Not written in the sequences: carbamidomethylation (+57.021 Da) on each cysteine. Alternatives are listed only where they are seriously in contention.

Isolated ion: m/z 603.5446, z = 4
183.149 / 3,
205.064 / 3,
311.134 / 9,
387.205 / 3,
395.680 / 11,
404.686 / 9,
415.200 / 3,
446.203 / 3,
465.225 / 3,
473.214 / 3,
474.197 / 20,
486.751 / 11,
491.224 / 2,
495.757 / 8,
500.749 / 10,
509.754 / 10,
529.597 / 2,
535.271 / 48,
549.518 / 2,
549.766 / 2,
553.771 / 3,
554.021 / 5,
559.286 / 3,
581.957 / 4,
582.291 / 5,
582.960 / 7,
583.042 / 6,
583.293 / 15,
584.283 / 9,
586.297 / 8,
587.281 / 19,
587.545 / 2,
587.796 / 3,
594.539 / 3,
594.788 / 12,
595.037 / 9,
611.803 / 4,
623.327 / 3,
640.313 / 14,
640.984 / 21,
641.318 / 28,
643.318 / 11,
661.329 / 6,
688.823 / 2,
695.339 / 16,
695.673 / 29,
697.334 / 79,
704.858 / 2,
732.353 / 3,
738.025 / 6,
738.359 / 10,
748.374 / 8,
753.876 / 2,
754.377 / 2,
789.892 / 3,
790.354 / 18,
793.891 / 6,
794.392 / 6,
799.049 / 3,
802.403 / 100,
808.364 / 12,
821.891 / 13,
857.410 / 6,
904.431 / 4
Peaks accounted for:
ion	m/z
y9++	611.803
y10++ +G	640.313
y11++ +N	697.334
y11+++	465.225
y12++ +I	753.876
y13++ +P	802.403
y13+++	535.271
y14+++ +M[Oxidation]	584.283
y15++ +G	904.431
y16+++ +L	640.984
y17+++ +Y	695.339
y18+++ +Q	738.025
y18++++	553.771
b4+	491.224
b6+ +LG	661.329
b7+ +M[Oxidation]	808.364
y11-NH3++	688.823
y13-NH3++	793.891
b3-NH3+	311.134
b4-H2O+	473.214
b4-NH3+	474.197
b5-H2O+	586.297
b5-NH3+	587.281
b6-H2O+	643.318
b7-H2O+	790.354
p-CH4SO++++	587.545
internal GM[Oxidation]	205.064
internal LGM[Oxidation]P	415.200
y18++++ iso1	554.021
p-CH4SO++++ iso1	587.796
y16+++ iso1	641.318
y17+++ iso1	695.673
y18+++ iso1	738.359
y12++ iso1	754.377
y13-NH3++ iso1	794.392
Peptide matches:
* QAQYLGM[Oxidation]PINGPFKPDHYRY (99%)
Formula: C111H159N29O30S; Monoisotopic mass: 2410.1528 Da; Matched intensity: 74%; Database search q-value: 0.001; Measured neutral mass: 2410.149 Da

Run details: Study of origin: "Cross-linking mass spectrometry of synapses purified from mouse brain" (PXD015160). Sample species: Mus musculus. Cross-linking mass spectrometry of mouse hippocampal synaptosomes cross-linked with DSSO to map synaptic protein complexes. Three biologically independent replicates were analysed, each fractionated by strong cation exchange. Experimental condition: material: hippocampal synaptosomes; treatment: DSSO cross-linking. Cleavage enzyme: trypsin. Fragment spectra were generated by CID and measured on LTQ Orbitrap.